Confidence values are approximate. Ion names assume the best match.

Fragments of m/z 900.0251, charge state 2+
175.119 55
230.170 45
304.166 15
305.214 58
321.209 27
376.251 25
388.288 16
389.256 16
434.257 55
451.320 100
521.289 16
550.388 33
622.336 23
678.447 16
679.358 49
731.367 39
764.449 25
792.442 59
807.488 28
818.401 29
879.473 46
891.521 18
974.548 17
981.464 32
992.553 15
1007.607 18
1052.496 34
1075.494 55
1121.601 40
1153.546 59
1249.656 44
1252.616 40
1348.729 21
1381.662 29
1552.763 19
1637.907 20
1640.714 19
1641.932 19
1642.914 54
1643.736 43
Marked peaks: 305.214 [tag ion], 434.257 [b1], 451.320 [y1], 521.289 [b2], 550.388 [y2], 622.336 [b3], 678.447 [y3], 679.358 [b4], 764.449 [a5], 792.442 [b5], 807.488 [y4], 879.473 [b6], 974.548 [b7-18], 992.553 [b7], 1007.607 [y6], 1121.601 [b8], 1249.656 [b9], 1348.729 [b10]
Ranking:
1. (+304.21)-ESTGLSLEQVK(+304.21) (prob. 0.99)
Molecular formula: C66[13C]14H137N15[15N]4O26
Calculated monoisotopic mass: 1798.0333 Da
Precursor error: +1.3 ppm
Bond coverage: 10 of 10
From protein: Sarcoplasmic/endoplasmic reticulum calcium ATPase 2 (Atp2a2, O55143)
Location: 20-30
Protein's organism: Mus musculus
Residues the ladder does not order: none

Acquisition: The biological material was derived from Mus musculus. Experimental condition: strain: C57BL/6J; genotype: wild type; mixed in run: ages 6, 15, 24 and 30 months. Enzyme used for proteolysis: trypsin. Instrument used: Orbitrap Fusion Lumos.